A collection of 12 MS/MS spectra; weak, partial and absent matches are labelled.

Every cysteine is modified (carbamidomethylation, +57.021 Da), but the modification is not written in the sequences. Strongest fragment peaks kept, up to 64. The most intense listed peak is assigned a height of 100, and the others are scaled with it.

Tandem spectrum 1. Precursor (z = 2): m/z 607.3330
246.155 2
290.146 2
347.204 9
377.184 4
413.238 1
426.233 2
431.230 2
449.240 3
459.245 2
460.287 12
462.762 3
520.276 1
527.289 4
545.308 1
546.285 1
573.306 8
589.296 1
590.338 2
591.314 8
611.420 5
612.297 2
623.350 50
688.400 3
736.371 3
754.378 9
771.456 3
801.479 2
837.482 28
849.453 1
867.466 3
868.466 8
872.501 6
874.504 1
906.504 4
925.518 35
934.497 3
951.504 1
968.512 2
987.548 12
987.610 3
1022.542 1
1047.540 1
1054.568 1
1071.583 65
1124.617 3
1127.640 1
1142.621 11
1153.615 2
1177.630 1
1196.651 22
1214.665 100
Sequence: AAFSK[hydroxyisobutyryl]YLTAR 90%
Chemical formula: C56H88N14O16 | Monoisotopic mass: 1212.6503 Da | Mass error: +1.0 ppm | Observed mass: 1212.651 Da | Order not fixed by the main ion series: none
What each peak is:
246.155  y2
347.204  y3
460.287  y4
623.350  y5
837.482  y6
462.762  y7²⁺
1071.583  y8
1142.621  y9
290.146  b3
377.184  b4
591.314  b5
754.378  b6
867.466  b7
968.512  b8
520.276  b9²⁺
906.504  y7-H2O
1054.568  y8-NH3
527.289  y8-H2O²⁺
1124.617  y9-H2O
573.306  b5-H2O
736.371  b6-H2O
849.453  b7-H2O
431.230  int FSK[hydroxyisobutyryl]-H2O
449.240  int FSK[hydroxyisobutyryl]

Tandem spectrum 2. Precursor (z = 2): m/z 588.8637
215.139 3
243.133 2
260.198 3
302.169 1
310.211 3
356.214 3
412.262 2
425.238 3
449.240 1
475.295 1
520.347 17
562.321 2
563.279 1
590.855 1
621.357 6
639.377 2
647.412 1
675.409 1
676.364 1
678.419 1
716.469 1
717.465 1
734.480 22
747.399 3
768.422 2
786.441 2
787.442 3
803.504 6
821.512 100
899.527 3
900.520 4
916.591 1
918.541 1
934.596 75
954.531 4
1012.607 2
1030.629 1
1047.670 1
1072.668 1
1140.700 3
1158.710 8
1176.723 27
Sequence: ELISK[hydroxyisobutyryl]FLLK 90%
Chemical formula: C57H97N11O15 | Monoisotopic mass: 1175.7166 Da | Mass error: -3.2 ppm | From protein: Serine (or cysteine) peptidase inhibitor, clade A, member 1C (Serpina1c, A0A0R4J0X5) | Observed mass: 1175.713 Da | Order not fixed by the main ion series: F6-L7
What each peak is:
260.198  y2
520.347  y4
734.480  y5
821.512  y6
934.596  y7
1047.670  y8
243.133  b2
356.214  b3
1030.629  b8
717.465  y5-NH3
803.504  y6-H2O
916.591  y7-H2O
425.238  b4-H2O
639.377  b5-H2O
786.441  b6-H2O
899.527  b7-H2O
900.520  b7-NH3
1012.607  b8-H2O
215.139  a2
1176.723  parent
302.169  int SK[hydroxyisobutyryl]
449.240  int SK[hydroxyisobutyryl]F
562.321  int ISK[hydroxyisobutyryl]F

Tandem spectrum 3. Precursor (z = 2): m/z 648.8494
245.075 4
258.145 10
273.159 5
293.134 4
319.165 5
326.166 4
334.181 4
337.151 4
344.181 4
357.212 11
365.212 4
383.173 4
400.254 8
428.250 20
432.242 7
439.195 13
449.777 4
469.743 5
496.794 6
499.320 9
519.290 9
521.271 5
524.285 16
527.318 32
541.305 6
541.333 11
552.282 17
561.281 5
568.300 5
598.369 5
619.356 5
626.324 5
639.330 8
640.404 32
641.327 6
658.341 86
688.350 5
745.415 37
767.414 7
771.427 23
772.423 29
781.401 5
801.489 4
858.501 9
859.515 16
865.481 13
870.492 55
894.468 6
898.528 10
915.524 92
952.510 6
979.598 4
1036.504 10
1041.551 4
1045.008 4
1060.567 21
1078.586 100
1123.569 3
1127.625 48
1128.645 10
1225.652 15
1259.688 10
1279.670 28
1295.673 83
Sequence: AFYGLK[hydroxyisobutyryl]QVER 90%
Chemical formula: C60H93N15O17 | Monoisotopic mass: 1295.6874 Da | Mass error: -2.4 ppm | From protein: Protein pelota homolog (Pelo, Q80X73) | Observed mass: 1295.684 Da | Order not fixed by the main ion series: K6-Q7, V8-R10
What each peak is:
745.415  y5
858.501  y6
915.524  y7
1078.586  y8
1225.652  y9
439.195  b4
552.282  b5
894.468  b7
1060.567  y8-H2O
524.285  a5

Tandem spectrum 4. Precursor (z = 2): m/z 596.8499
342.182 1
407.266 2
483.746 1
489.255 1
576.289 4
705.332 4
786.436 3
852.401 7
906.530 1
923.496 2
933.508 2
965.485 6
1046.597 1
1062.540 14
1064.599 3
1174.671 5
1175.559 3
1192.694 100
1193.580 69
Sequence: KGTAK[hydroxyisobutyryl]VDFLK 35%
Observed mass: 1191.685 Da
What each peak is:
407.266  y3
906.530  y7
1064.599  y9
786.436  b7
933.508  b8
1046.597  b9
1192.694  parent

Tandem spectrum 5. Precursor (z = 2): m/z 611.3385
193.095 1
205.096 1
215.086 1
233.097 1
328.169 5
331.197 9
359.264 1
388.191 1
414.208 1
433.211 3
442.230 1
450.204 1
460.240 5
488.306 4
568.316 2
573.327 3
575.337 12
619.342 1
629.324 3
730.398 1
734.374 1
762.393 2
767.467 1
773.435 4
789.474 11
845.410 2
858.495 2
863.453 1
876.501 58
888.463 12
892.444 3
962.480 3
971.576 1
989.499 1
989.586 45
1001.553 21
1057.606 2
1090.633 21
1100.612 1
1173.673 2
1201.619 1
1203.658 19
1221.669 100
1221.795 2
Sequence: MTISK[hydroxyisobutyryl]SEVLK 90%
Chemical formula: C53H96N12O18S | Monoisotopic mass: 1220.6686 Da | Mass error: -5.1 ppm | From protein: Integrin alpha-1 (Itga1, Q3V3R4) | Observed mass: 1220.662 Da | Order not fixed by the main ion series: L9-K10
What each peak is:
359.264  y3
488.306  y4
575.337  y5
789.474  y6
876.501  y7
989.586  y8
1090.633  y9
233.097  b2
433.211  b4
734.374  b6
962.480  b8
858.495  y7-H2O
971.576  y8-H2O
215.086  b2-H2O
328.169  b3-H2O
845.410  b7-H2O
1221.669  parent

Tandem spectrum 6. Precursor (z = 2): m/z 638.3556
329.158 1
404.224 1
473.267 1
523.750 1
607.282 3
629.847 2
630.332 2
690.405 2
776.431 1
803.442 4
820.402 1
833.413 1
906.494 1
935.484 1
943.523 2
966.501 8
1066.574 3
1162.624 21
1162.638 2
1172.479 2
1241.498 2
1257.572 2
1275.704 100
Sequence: LPVYNK[hydroxyisobutyryl]AAWK 85%
Chemical formula: C62H94N14O15 | Monoisotopic mass: 1274.7023 Da | Mass error: -4.4 ppm | From protein: [Pyruvate dehydrogenase (acetyl-transferring)] kinase isozyme 1, mitochondrial (Pdk1, Q8BFP9) | Observed mass: 1274.697 Da | Order not fixed by the main ion series: P2-V3, N5-A7, W9-K10
What each peak is:
404.224  y3
803.442  y6
966.501  y7
1162.624  y9
473.267  b4
943.523  b8
629.847  parent-NH3²⁺
1275.704  parent
329.158  int AAW

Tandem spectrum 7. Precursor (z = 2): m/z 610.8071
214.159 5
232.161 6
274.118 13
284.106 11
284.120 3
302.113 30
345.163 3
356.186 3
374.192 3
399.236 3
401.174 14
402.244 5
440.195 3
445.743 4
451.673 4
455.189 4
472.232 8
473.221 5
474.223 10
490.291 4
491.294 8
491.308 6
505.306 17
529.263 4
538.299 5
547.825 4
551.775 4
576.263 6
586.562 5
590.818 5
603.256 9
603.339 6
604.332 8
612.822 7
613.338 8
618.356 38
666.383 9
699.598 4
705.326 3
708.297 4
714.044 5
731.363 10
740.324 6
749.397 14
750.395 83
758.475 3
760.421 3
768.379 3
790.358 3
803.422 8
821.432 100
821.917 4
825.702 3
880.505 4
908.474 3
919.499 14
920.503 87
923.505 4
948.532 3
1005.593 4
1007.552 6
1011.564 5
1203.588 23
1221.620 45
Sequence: DWVAMQTK[hydroxyisobutyryl]R 90%
Chemical formula: C53H85N15O16S | Monoisotopic mass: 1219.6019 Da | Mass error: -1.9 ppm | From protein: Cytochrome c oxidase subunit 4 isoform 1, mitochondrial (Cox4i1, P19783) | Observed mass: 1219.600 Da | Order not fixed by the main ion series: D1-W2, T7-R9
What each peak is:
490.291  y3
618.356  y4
749.397  y5
919.499  y7
302.113  b2
401.174  b3
603.256  b5
803.422  y6-NH3
284.106  b2-H2O
274.118  a2

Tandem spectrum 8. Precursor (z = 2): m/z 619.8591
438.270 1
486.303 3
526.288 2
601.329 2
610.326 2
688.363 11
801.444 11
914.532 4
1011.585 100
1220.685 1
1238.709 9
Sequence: NIPLISDPK[hydroxyisobutyryl]R 90%
Chemical formula: C55H95N15O17 | Monoisotopic mass: 1237.7030 Da | Mass error: +0.5 ppm | From protein: Peroxiredoxin-1 (Prdx1, P35700) | Observed mass: 1237.704 Da | Order not fixed by the main ion series: N1-I2, P8-R10
What each peak is:
486.303  y3
601.329  y4
688.363  y5
801.444  y6
914.532  y7
1011.585  y8
438.270  b4
1238.709  parent
526.288  int PLISD

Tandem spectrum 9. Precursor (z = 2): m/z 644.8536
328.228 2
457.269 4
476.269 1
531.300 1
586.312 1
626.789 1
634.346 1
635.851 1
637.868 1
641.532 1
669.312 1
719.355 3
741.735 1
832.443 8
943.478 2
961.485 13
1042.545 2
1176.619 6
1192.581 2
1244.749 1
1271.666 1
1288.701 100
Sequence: IK[hydroxyisobutyryl]ELENEVTK 40%
Observed mass: 1287.693 Da
What each peak is:
476.269  y4
719.355  y6
832.443  y7
961.485  y8
328.228  b2
457.269  b3
943.478  y8-H2O
635.851  parent-H2O²⁺
1288.701  parent
586.312  int K[hydroxyisobutyryl]ELE

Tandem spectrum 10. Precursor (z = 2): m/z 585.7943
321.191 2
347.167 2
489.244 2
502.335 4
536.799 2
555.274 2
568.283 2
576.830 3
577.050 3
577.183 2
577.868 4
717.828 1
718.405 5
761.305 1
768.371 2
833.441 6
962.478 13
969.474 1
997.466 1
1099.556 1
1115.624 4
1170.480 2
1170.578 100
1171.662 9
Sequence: AHEDSEK[hydroxyisobutyryl]LR 90%
Chemical formula: C48H79N15O19 | Monoisotopic mass: 1169.5677 Da | Mass error: +5.4 ppm | From protein: Rab GTPase-binding effector protein 2 (Rabep2, Q91WG2) | Observed mass: 1169.574 Da | Order not fixed by the main ion series: S5-E6, K7-R9
What each peak is:
502.335  y3
718.405  y5
833.441  y6
962.478  y7
1099.556  y8
1170.578  parent

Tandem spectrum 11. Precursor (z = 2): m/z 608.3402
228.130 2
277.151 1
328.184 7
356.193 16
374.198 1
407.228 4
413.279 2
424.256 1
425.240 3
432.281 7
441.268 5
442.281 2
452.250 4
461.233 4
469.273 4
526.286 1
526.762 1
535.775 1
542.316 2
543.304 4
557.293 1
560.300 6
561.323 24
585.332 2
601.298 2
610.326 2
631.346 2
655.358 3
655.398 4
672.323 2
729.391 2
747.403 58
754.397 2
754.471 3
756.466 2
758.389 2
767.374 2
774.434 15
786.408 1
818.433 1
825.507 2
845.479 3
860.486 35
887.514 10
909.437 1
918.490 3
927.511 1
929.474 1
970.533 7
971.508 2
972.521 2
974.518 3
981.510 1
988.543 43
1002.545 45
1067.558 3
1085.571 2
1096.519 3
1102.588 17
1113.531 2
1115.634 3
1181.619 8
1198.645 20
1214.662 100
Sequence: LNQLWEK[hydroxyisobutyryl]AK 85%
Chemical formula: C56H90N14O16 | Monoisotopic mass: 1214.6659 Da | Mass error: -0.1 ppm | From protein: Alpha-2-macroglobulin receptor-associated protein (Lrpap1, P55302) | Observed mass: 1214.666 Da | Order not fixed by the main ion series: K7-K9
What each peak is:
432.281  y3
561.323  y4
747.403  y5
860.486  y6
988.543  y7
1102.588  y8
356.193  b3
469.273  b4
655.358  b5
729.391  y5-H2O
970.533  y7-H2O
1085.571  y8-NH3
452.250  b4-NH3
767.374  b6-NH3
981.510  b7-NH3
526.286  b8-H2O²⁺
601.298  int WEK[hydroxyisobutyryl]A

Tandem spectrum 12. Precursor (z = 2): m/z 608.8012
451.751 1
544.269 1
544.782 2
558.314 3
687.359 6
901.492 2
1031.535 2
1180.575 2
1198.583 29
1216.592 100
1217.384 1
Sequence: EGEK[hydroxyisobutyryl]EFHVR 40%
Observed mass: 1215.588 Da
What each peak is:
558.314  y4
687.359  y5
901.492  y6
1216.592  parent

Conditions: Biological source: Mus musculus. Digestion protease: trypsin. The mass spectrometer was timsTOF Pro. Fragment m/z values are singly charged equivalents where a charge could be assigned, and as recorded otherwise.